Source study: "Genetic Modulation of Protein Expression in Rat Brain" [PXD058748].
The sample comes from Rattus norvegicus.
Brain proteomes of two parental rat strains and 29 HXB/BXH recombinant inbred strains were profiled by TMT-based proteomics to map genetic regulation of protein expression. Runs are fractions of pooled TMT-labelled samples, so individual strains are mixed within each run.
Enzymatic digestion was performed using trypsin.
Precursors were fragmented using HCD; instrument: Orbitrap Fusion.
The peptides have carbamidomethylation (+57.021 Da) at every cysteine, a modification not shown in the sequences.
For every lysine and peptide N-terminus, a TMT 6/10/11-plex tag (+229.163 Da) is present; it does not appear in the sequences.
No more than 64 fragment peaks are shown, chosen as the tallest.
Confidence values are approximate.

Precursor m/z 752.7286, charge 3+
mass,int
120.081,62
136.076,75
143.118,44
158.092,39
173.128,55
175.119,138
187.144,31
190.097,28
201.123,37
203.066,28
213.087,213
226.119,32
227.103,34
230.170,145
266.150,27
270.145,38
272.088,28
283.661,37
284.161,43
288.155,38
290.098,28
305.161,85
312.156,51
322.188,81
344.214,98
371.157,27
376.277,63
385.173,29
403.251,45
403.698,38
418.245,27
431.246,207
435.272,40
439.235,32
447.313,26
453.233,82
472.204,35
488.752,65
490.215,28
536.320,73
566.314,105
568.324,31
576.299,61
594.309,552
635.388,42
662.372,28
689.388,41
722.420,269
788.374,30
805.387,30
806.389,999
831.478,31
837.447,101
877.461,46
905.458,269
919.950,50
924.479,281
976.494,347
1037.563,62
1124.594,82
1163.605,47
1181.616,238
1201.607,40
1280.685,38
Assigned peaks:
| m/z | ion |
|---|---|
| 120.08 | F immonium |
| 136.08 | Y immonium |
| 158.09 | y1-NH3 |
| 173.13 | internal-SL-CO |
| 175.12 | y1 |
| 201.12 | internal-SL |
| 203.07 | internal-SD |
| 213.09 | internal-PD |
| 230.17 | tag ion |
| 270.15 | internal-SLS-H2O |
| 272.09 | internal-SDS-H2O |
| 288.16 | internal-SLS |
| 290.10 | internal-SDS |
| 305.16 | y2-NH3 |
| 312.16 | internal-PDV |
| 322.19 | y2 |
| 344.21 | b1 |
| 403.25 | a2 |
| 418.25 | y3-NH3 |
| 431.25 | b2 |
| 435.27 | y3 |
| 536.32 | y4 |
| 566.31 | a3 |
| 576.30 | b3-H2O |
| 594.31 | b3 |
| 635.39 | y5 |
| 722.42 | y6 |
| 788.37 | b5-H2O |
| 806.39 | b5 |
| 837.45 | y7 |
| 877.46 | a6 |
| 905.46 | b6 |
| 924.48 | y8 |
| 976.49 | b7 |
| 1037.56 | y9 |
| 1124.59 | y10 |
| 1163.61 | y11-H2O |
| 1181.62 | y11 |
| 1201.61 | b10-H2O |
| 1280.69 | y12 |
Candidates:
- NSYPDVAVGSLSDSVTIFR	99%
Theoretical neutral mass: 2255.1637 Da | Precursor mass error: +0.1 ppm | Intensity explained: 85% | From protein: Integrin subunit alpha 6 (Itga6, A0ABK0LL92) | Organism: Rattus norvegicus | Precursor neutral mass: 2255.164 Da | Order taken from the database: P4-D5